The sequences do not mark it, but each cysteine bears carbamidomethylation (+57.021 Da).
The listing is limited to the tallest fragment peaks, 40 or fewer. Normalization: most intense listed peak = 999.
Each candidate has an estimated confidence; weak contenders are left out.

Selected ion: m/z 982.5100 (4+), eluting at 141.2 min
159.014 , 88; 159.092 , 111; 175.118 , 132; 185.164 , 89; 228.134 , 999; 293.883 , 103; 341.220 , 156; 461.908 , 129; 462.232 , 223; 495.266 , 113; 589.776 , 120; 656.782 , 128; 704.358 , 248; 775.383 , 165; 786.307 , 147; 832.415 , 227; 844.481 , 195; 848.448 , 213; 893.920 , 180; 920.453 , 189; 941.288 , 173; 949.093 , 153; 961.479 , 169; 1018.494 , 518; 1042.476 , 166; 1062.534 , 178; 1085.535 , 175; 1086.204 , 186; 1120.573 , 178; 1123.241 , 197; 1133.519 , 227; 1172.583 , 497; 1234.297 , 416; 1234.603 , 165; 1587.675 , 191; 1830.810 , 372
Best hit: LNLAFIANLFNRYPALHKPENQDIDWGALEGETR picked at isotope +1
Confidence: 0.50
Also possible: LNLAFIANLFNRYPALHKPEN[Deamidated]QDIDWGALEGETR - 0.20; LNLAFIANLFNRYPALHKPENQ[Deamidated]DIDWGALEGETR - 0.15
Source protein: Plastin-2 (LCP1, P13796)
Precursor neutral mass: 3926.011 Da (M+1 peak)
Ions assigned (best match): imm W = 159.092; y1 = 175.118; b2 = 228.134; b3 = 341.220; y4 = 462.232; y6 = 704.358; y7 = 775.383; y8 = 832.415; y9 = 1018.494; y28³⁺ = 1085.535; y29³⁺ = 1123.241; y10 = 1133.519

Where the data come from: This one is from Homo sapiens. The sample: material: monocyte culture supernatant (secretome); method: SDS-PAGE in-gel digest, nanoLC-MS/MS Q Exactive HCD, label-free. Protease: trypsin. MS2 fragmentation method: HCD.